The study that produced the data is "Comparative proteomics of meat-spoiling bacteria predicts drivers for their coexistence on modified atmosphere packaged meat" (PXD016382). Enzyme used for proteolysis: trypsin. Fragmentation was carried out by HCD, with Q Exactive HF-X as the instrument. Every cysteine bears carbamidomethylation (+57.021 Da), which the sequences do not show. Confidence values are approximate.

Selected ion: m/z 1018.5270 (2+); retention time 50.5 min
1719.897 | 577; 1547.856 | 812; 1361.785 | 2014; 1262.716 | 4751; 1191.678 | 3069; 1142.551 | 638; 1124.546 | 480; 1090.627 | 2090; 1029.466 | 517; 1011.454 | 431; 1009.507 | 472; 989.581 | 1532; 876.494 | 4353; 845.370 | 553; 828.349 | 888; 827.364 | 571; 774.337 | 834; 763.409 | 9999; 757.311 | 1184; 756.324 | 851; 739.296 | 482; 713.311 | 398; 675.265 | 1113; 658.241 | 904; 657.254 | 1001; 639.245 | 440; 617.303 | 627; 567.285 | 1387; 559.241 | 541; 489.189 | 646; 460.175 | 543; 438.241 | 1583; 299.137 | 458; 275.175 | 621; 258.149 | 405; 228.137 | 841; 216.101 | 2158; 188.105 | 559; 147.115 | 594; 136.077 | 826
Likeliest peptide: NTTGDGEVATTILPVEYQK (confidence 99%)
Formula: C88H142N22O33 | Monoisotopic mass: 2035.0110 Da | Matched intensity: 90% | Bonds covered: 14 of 18 | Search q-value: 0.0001 | Organism: Carnobacterium maltaromaticum | Neutral mass: 2035.039 Da
Peak annotations:
1719.897 | 577 (y16); 1547.856 | 812 (y14); 1361.785 | 2014 (y12); 1262.716 | 4751 (y11); 1191.678 | 3069 (y10); 1142.551 | 638 (b12-18); 1124.546 | 480 (?); 1090.627 | 2090 (y9); 1029.466 | 517 (b11-18); 1011.454 | 431 (?); 1009.507 | 472 (?); 989.581 | 1532 (y8); 876.494 | 4353 (y7); 845.370 | 553 (b9); 828.349 | 888 (b9-17); 827.364 | 571 (b9-18); 774.337 | 834 (b8); 763.409 | 9999 (y6); 757.311 | 1184 (b8-17); 756.324 | 851 (b8-18); 739.296 | 482 (?); 713.311 | 398 (?); 675.265 | 1113 (b7); 658.241 | 904 (b7-17); 657.254 | 1001 (b7-18); 639.245 | 440 (?); 617.303 | 627 (internal PVEYQ); 567.285 | 1387 (y4); 559.241 | 541 (?); 489.189 | 646 (?); 460.175 | 543 (?); 438.241 | 1583 (y3); 299.137 | 458 (b3-18); 275.175 | 621 (y2); 258.149 | 405 (y2-17); 228.137 | 841 (?); 216.101 | 2158 (b2); 188.105 | 559 (a2); 147.115 | 594 (y1); 136.077 | 826 (Imm-Y)